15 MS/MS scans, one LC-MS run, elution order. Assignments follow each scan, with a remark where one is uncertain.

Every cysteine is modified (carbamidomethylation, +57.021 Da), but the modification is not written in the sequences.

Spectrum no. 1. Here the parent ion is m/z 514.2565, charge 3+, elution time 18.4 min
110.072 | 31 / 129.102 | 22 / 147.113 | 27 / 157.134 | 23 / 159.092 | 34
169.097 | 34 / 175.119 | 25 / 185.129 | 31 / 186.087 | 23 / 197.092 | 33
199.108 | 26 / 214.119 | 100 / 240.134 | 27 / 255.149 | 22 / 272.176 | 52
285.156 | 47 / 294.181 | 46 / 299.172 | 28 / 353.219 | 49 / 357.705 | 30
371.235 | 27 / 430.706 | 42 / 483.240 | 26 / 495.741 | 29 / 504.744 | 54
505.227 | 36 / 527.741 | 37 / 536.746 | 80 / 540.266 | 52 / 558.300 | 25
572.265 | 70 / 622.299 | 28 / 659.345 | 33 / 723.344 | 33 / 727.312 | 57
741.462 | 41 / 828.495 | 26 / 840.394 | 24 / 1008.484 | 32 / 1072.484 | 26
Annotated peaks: 214.119 [b2], 536.746 [y10^2], 572.265 [y11^2], 504.744 [y10-CH4SO^2], 540.266 [y11-CH4SO^2], 353.219 [internal ALAP], 285.156 [b3], 430.706 [y8^2], 527.741 [y10-H2O^2], 197.092 [b2-NH3], 723.344 [y7], 659.345 [y7-CH4SO], 1008.484 [y10-CH4SO], 110.072 [immonium H], 299.172 [internal NAL], 622.299 [y6], 1072.484 [y10], 558.300 [y6-CH4SO], 175.119 [y1]
What it could be:
#1 VNALAPDHTATAGM(ox)R [0.99]
Monoisotopic mass: 1539.7464 Da | Species: Frankia alni | Residues whose order the peaks leave open: V1-N2, P6-D7, A10-M14

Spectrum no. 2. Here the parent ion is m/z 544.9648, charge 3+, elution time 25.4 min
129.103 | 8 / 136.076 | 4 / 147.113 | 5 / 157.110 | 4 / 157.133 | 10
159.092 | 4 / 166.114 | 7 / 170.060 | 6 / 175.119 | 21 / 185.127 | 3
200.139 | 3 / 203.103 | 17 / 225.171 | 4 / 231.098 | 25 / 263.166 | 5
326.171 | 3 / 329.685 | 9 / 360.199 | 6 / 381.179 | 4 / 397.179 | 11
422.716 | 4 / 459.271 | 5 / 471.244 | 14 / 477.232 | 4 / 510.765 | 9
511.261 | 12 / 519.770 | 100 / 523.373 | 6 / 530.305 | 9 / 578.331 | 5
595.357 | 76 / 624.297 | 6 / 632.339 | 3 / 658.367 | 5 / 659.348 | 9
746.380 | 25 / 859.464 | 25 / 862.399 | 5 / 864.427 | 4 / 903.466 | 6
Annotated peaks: 519.770 [y9^2], 595.357 [b5], 231.098 [internal TE], 175.119 [y1], 203.103 [internal TE-CO], 471.244 [y8^2], 511.261 [y9-NH3^2], 510.765 [y9-H2O^2], 329.685 [y5^2], 166.114 [y2^2], 658.367 [y5], 578.331 [b5-NH3], 157.110 [y1-H2O], 381.179 [internal PPGE], 422.716 [y7^2], 326.171 [internal PLD]
What it could be:
#1 RIPLDPPGEPTERR [0.90]
Monoisotopic mass: 1631.8744 Da | Species: Frankia alni | Residues whose order the peaks leave open: R1-D5, G8-E9, P10-E12

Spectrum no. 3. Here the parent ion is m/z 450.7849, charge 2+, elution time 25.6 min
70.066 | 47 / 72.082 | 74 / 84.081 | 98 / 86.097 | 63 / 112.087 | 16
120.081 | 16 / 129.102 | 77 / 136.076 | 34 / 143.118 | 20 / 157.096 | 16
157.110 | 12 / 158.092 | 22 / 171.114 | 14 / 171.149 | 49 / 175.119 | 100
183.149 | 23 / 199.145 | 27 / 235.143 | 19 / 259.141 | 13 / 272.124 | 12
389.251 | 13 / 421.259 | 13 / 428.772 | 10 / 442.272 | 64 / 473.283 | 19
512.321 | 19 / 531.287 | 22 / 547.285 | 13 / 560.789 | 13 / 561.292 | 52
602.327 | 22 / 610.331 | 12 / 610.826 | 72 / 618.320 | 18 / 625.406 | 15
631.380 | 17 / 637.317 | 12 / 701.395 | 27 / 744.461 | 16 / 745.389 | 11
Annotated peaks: 175.119 [y1], 442.272 [parent-NH3^2], 86.097 [immonium L/I], 158.092 [y1-NH3], 512.321 [b4], 631.380 [y5], 112.087 [immonium R-NH3], 744.461 [y6], 625.406 [b5], 389.251 [y3], 259.141 [y2-NH3], 157.110 [y1-H2O]
What it could be:
#1 RILELTR [0.99]
Monoisotopic mass: 899.5553 Da | Species: Frankia alni | Residues whose order the peaks leave open: L3-E4

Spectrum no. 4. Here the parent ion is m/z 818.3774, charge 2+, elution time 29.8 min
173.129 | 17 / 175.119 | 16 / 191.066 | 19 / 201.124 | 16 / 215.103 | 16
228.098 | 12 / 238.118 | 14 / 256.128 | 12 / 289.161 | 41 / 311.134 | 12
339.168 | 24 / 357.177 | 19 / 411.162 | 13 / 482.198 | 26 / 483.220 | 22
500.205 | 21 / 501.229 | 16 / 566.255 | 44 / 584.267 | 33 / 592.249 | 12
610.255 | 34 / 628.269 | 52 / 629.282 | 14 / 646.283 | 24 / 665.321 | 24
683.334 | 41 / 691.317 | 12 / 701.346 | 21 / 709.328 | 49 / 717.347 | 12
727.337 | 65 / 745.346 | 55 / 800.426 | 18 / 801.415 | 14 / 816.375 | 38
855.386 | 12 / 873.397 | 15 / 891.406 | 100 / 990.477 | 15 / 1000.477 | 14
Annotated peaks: 891.406 [y10], 727.337 [b10-H2O], 745.346 [b10], 628.269 [b9-H2O], 646.283 [b9], 500.205 [b7-H2O], 191.066 [y2], 357.177 [internal PSAT], 501.229 [internal PSATGS], 873.397 [y10-H2O], 990.477 [y11], 1000.477 [b13], 238.118 [internal PSA-H2O], 256.128 [internal PSA]
What it could be:
#1 GGSGSTAGAVPSATGSTVDG [0.60]
#2 something unlisted [0.40]

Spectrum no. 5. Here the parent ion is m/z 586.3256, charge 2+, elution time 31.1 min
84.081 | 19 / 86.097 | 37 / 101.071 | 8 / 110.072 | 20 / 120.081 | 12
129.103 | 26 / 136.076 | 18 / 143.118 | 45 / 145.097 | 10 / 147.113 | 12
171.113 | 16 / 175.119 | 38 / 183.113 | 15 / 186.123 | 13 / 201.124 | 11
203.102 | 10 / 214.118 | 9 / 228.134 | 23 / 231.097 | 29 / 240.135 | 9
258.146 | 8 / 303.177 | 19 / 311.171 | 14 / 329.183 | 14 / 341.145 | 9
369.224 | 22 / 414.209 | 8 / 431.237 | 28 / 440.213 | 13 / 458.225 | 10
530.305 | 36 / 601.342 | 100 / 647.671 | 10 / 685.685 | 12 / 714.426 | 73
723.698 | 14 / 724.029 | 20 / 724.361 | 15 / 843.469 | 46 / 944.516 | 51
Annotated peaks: 601.342 [y6], 714.426 [y7], 944.516 [y9], 843.469 [y8], 143.118 [internal AV-CO], 175.119 [y1], 86.097 [immonium L/I], 530.305 [y5], 231.097 [internal TE], 431.237 [y4], 228.134 [b3], 303.177 [y3], 171.113 [internal AV], 183.113 [internal VT-H2O], 329.183 [b4], 311.171 [b4-H2O], 440.213 [b5-H2O], 201.124 [internal VT], 458.225 [b5], 203.102 [internal TE-CO], 240.135 [internal GVT-H2O], 101.071 [a2], 258.146 [internal GVT], 414.209 [y4-NH3]
What it could be:
#1 AGVTEIAVQGAR [0.99]
Monoisotopic mass: 1170.6357 Da | Species: Frankia alni | Residues whose order the peaks leave open: A1-V3, G10-A11

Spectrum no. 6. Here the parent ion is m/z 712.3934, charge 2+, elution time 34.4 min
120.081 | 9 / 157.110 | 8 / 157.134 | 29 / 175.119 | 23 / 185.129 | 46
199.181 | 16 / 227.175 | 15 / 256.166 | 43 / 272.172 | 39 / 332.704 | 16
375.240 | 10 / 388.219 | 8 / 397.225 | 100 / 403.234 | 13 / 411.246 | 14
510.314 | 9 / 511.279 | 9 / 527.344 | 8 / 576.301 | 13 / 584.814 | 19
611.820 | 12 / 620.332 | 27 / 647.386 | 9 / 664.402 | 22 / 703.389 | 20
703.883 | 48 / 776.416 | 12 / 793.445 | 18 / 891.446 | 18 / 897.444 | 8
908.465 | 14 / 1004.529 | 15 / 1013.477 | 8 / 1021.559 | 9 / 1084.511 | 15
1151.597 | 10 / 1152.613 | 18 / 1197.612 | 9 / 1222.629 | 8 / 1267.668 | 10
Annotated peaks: 397.225 [y6^2], 703.883 [parent-NH3^2], 185.129 [b2], 256.166 [b3], 272.172 [y2], 157.134 [a2], 620.332 [y10^2], 175.119 [y1], 664.402 [y5], 703.389 [parent-H2O^2], 584.814 [y9^2], 891.446 [y7-NH3], 793.445 [y6], 1152.613 [b10], 1004.529 [y8-NH3], 908.465 [y7], 411.246 [y3-NH3], 576.301 [y9-NH3^2], 403.234 [b4], 611.820 [y10-NH3^2], 776.416 [y6-NH3], 375.240 [a4], 1151.597 [y9-NH3], 120.081 [immonium F], 1021.559 [y8], 510.314 [y4-NH3], 511.279 [y8^2], 527.344 [y4], 157.110 [y1-H2O], 897.444 [b8], 388.219 [y6-H2O^2], 1222.629 [y10-NH3]
What it could be:
#1 ALAFLDEHVRPR [0.99]
Monoisotopic mass: 1422.7732 Da | Species: Frankia alni | Residues whose order the peaks leave open: A1-L2, V9-R10

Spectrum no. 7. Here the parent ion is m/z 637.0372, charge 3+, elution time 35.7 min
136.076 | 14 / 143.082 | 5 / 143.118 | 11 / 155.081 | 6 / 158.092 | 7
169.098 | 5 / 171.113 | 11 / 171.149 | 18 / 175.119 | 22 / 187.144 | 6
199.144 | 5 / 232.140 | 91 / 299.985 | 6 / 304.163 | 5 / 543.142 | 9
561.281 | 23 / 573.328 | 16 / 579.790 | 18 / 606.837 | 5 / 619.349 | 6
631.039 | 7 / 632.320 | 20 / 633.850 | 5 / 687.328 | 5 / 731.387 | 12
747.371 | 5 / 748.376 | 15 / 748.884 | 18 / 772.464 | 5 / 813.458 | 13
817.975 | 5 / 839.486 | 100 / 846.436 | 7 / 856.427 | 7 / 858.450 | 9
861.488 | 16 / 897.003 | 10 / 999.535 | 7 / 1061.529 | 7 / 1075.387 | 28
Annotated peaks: 839.486 [b16^2], 232.140 [y2], 175.119 [y1], 573.328 [y5], 861.488 [y16-NH3^2], 171.113 [b2], 143.118 [a2], 897.003 [y17-NH3^2], 631.039 [parent-H2O^3], 158.092 [y1-NH3], 619.349 [b12^2], 817.975 [y15-NH3^2], 606.837 [y11^2]
What it could be:
#1 VASGLLRPTRGEVILDGR [0.90]
Monoisotopic mass: 1908.0905 Da | Species: Frankia alni | Residues whose order the peaks leave open: V1-A2, S3-R7, P8-E12, I14-D16

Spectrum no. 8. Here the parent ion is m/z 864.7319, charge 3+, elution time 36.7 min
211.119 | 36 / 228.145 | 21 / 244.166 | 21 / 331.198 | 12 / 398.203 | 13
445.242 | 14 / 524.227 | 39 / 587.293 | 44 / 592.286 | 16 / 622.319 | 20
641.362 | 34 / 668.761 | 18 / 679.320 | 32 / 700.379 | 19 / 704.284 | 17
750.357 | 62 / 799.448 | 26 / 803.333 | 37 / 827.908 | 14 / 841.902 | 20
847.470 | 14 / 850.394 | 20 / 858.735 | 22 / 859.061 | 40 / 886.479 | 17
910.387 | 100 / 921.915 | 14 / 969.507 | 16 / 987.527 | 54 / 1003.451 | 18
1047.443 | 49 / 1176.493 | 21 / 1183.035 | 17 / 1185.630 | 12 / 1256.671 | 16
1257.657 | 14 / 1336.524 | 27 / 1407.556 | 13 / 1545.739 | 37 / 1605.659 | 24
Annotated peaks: 910.387 [y8], 750.357 [y7], 987.527 [b9], 1047.443 [y9], 587.293 [b5], 859.061 [parent-NH3^3], 524.227 [y9^2], 803.333 [y14^2], 1545.739 [b14], 211.119 [b2-NH3], 679.320 [y6], 1336.524 [y11], 799.448 [b7], 1605.659 [y14], 858.735 [parent-H2O^3], 228.145 [b2], 1176.493 [y10], 841.902 [b15^2], 700.379 [b6], 668.761 [y11^2], 1003.451 [y18^2], 704.284 [y12^2], 886.479 [b8], 1256.671 [b12], 969.507 [b9-H2O], 592.286 [y5], 921.915 [b16^2], 1407.556 [y12], 1185.630 [b11]
What it could be:
#1 ARPFDLVSTPTACEHCASGCSLR [0.99]
Monoisotopic mass: 2591.1679 Da | Species: Frankia alni | Residues whose order the peaks leave open: A1-R2, P3-D5, P10-T11, G19-R23

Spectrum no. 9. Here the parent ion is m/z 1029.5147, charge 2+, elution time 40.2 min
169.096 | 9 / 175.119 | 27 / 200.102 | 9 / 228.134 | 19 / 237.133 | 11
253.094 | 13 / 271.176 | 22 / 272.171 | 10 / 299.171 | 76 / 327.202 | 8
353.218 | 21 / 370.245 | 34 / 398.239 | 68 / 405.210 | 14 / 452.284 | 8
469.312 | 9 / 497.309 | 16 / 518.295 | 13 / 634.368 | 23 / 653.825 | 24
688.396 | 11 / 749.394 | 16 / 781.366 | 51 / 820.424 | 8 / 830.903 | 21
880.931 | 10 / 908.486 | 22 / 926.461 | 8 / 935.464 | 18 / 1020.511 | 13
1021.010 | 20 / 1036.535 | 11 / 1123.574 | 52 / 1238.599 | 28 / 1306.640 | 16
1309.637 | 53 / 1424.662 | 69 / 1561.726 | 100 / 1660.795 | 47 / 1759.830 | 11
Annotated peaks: 1561.726 [y14], 299.171 [b4], 1424.662 [y13], 398.239 [b5], 1309.637 [y12], 1123.574 [y10], 781.366 [y14^2], 1660.795 [y15], 370.245 [a5], 1238.599 [y11], 175.119 [y1], 634.368 [b7], 271.176 [a4], 908.486 [y8], 830.903 [y15^2], 1021.010 [parent-NH3^2], 228.134 [b3], 935.464 [b10], 749.394 [b8], 497.309 [b6], 405.210 [y3], 253.094 [internal HD], 1020.511 [parent-H2O^2], 518.295 [y4], 688.396 [y6], 237.133 [internal VH], 1036.535 [y9], 200.102 [internal GAA], 469.312 [a6], 820.424 [b9]
What it could be:
#1 VGAAVVHDADSQGYGILTER [0.99]
Monoisotopic mass: 2057.0178 Da | Species: Frankia alni | Residues whose order the peaks leave open: V1-A3, G13-Y14, G15-I16, T18-E19

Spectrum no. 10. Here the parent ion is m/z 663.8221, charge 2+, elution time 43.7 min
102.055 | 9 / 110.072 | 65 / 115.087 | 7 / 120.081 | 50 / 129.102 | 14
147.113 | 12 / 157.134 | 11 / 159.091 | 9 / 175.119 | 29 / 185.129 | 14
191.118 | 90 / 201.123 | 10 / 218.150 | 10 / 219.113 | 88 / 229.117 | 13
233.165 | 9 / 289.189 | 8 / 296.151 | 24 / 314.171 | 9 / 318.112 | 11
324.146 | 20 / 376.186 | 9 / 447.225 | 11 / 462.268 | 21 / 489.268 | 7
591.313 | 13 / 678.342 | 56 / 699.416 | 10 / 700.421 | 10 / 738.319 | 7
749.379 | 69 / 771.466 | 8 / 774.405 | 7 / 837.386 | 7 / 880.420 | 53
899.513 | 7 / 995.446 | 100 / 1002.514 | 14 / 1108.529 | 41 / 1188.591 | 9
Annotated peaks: 995.446 [y9], 191.118 [a2], 219.113 [b2], 749.379 [y7], 678.342 [y6], 880.420 [y8], 120.081 [immonium F], 1108.529 [y10], 175.119 [y1], 462.268 [y4], 229.117 [internal ID], 591.313 [y5], 447.225 [b4], 318.112 [internal DMA], 201.123 [internal TV], 376.186 [internal FID], 102.055 [immonium E]
What it could be:
#1 AFIDMASESTVR [0.99]
Monoisotopic mass: 1325.6286 Da | Species: Frankia alni | Residues whose order the peaks leave open: A1-F2, S9-V11

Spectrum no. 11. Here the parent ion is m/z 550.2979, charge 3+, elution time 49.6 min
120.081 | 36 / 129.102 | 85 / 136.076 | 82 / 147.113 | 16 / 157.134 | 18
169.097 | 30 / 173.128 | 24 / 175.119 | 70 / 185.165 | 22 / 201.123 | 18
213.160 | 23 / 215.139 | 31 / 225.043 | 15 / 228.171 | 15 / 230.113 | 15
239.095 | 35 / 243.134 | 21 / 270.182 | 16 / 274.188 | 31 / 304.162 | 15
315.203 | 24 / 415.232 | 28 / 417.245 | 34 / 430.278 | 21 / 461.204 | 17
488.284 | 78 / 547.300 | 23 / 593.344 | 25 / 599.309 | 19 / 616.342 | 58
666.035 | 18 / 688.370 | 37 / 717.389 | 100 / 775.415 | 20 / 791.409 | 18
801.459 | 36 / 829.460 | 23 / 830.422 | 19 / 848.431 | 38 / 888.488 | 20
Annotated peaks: 717.389 [y6], 488.284 [y4], 175.119 [y1], 616.342 [y5], 848.431 [y7], 688.370 [b6], 801.459 [b7], 417.245 [y3], 215.139 [internal LE-CO], 173.128 [internal IS-CO], 243.134 [internal LE], 775.415 [y13^2], 830.422 [y7-H2O], 599.309 [y5-NH3], 201.123 [internal IS], 461.204 [internal ISEM], 304.162 [y2], 228.171 [b2], 230.113 [internal TQ]
What it could be:
#1 VKISEMLMTQALER [0.99]
Monoisotopic mass: 1647.8688 Da | Species: Frankia alni | Residues whose order the peaks leave open: I3-M6

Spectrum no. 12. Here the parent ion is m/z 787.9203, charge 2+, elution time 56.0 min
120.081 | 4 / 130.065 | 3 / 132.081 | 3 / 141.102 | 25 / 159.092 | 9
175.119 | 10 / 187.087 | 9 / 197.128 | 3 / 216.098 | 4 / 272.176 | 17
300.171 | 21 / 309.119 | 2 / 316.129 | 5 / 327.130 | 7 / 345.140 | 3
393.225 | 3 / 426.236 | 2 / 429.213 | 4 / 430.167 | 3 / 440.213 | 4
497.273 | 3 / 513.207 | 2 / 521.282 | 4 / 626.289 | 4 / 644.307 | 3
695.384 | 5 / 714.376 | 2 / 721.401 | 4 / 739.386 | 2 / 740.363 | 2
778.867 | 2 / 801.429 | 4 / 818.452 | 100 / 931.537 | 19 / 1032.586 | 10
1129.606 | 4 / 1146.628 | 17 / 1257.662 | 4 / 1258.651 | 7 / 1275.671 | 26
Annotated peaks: 818.452 [y7], 1275.671 [y11], 300.171 [b2], 931.537 [y8], 1146.628 [y10], 272.176 [a2], 1032.586 [y9], 175.119 [y1], 159.092 [immonium W], 1258.651 [y11-NH3], 327.130 [internal ENT-H2O], 316.129 [internal WE], 429.213 [b3], 521.282 [y4], 1129.606 [y10-NH3], 1257.662 [y11-H2O], 120.081 [immonium F], 721.401 [y6], 216.098 [internal NT], 801.429 [y7-NH3], 626.289 [b5-H2O], 644.307 [b5], 345.140 [internal ENT], 497.273 [internal PSIQA], 393.225 [y3], 740.363 [b6-NH3], 426.236 [internal NTLP]
What it could be:
#1 LWENTLPSIQAFR [0.99]
Monoisotopic mass: 1573.8253 Da | Species: Frankia alni | Residues whose order the peaks leave open: L1-W2, S8-I9, A11-F12

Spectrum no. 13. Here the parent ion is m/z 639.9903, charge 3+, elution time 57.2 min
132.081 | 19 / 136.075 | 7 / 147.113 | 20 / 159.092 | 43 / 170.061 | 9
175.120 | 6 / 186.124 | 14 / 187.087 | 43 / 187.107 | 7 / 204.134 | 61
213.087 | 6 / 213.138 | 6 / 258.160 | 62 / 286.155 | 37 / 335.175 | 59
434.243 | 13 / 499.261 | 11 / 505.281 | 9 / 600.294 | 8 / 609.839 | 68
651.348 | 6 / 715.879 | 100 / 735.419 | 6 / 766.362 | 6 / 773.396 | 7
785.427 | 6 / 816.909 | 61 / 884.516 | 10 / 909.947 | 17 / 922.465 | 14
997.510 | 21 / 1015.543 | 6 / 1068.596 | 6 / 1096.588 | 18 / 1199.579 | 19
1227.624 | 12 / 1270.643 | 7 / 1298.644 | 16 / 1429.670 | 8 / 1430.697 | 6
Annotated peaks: 715.879 [y13^2], 609.839 [y11^2], 258.160 [a2], 204.134 [y2], 816.909 [y15^2], 335.175 [y3], 159.092 [immonium W], 286.155 [b2], 147.113 [y1], 909.947 [y16^2], 186.124 [y2-H2O], 434.243 [y4], 505.281 [y5], 773.396 [y14^2], 187.107 [y2-NH3], 213.087 [internal DP]
What it could be:
#1 VWSDPDLRAELMAVMGK [0.99]
Monoisotopic mass: 1916.9488 Da | Species: Frankia alni | Residues whose order the peaks leave open: P5-D6, L7-M12

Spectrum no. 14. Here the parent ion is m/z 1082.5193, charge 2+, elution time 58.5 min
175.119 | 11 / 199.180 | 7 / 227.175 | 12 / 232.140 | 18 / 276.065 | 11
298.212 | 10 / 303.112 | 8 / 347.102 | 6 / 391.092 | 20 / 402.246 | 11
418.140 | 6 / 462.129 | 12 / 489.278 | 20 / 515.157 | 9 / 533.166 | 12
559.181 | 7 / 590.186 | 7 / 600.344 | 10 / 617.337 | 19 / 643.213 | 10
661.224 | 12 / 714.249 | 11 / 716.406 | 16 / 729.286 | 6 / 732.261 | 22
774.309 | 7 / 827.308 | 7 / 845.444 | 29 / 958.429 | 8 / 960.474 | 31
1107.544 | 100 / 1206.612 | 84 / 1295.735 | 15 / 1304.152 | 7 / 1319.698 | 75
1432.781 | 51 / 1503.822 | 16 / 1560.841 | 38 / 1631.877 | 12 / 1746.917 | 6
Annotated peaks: 1107.544 [y10], 1206.612 [y11], 1319.698 [y12], 1432.781 [y13], 1560.841 [y15], 960.474 [y9], 845.444 [y8], 732.261 [b8], 489.278 [y5], 391.092 [internal CDD], 617.337 [y6], 232.140 [y2], 716.406 [y7], 1503.822 [y14], 227.175 [internal LL], 661.224 [b7], 462.129 [internal ACDD], 1631.877 [y16], 533.166 [b5], 714.249 [b8-H2O], 175.119 [y1], 402.246 [y4], 276.065 [internal CD], 298.212 [internal ALL], 643.213 [b7-H2O], 515.157 [b5-H2O], 958.429 [b10], 303.112 [b3], 199.180 [internal LL-CO], 418.140 [b4], 1746.917 [y17], 347.102 [internal ACD]
What it could be:
#1 AACDDAGALLVFDEVQSGIGR [0.99]
Monoisotopic mass: 2163.0266 Da | Species: Frankia alni | Residues whose order the peaks leave open: A1-C3, G18-I19

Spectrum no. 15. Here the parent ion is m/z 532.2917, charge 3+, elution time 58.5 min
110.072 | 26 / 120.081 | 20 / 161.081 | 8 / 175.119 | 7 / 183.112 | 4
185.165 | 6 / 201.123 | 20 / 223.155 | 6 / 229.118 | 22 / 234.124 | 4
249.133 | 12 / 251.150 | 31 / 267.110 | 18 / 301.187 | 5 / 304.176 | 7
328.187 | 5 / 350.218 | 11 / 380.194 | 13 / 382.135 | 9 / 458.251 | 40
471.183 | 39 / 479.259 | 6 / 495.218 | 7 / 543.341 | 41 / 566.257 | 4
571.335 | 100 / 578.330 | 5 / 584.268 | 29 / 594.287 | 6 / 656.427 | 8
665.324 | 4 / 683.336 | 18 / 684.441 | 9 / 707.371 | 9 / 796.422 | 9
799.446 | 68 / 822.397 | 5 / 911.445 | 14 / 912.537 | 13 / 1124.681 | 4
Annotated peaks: 571.335 [b5], 799.446 [b7], 543.341 [a5], 458.251 [b4], 471.183 [y4], 251.150 [internal LH], 584.268 [y5], 110.072 [immonium H], 229.118 [internal LD], 120.081 [immonium F], 201.123 [internal LD-CO], 683.336 [y6], 267.110 [internal HE], 911.445 [y8], 380.194 [internal LHE], 912.537 [b8], 350.218 [internal VLH], 796.422 [y7], 382.135 [internal HED], 495.218 [internal LHED], 304.176 [b2], 479.259 [internal VLHE], 223.155 [internal LH-CO], 328.187 [internal DLV], 1124.681 [b10], 566.257 [y5-H2O], 665.324 [y6-H2O]
What it could be:
#1 RFPGLLDLVLHEDA [0.99]
Monoisotopic mass: 1593.8515 Da | Species: Frankia alni | Residues whose order the peaks leave open: R1-F2, P3-G4, H11-A14

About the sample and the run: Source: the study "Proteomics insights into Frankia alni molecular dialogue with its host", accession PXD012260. The sample analysed here came from Frankia alni ACN14a. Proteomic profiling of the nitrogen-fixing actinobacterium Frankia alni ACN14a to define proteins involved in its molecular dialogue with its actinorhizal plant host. Recorded for this sample: strain: ACN14a. Proteolysis was carried out with trypsin. The mass spectrometer used for acquisition was Q Exactive.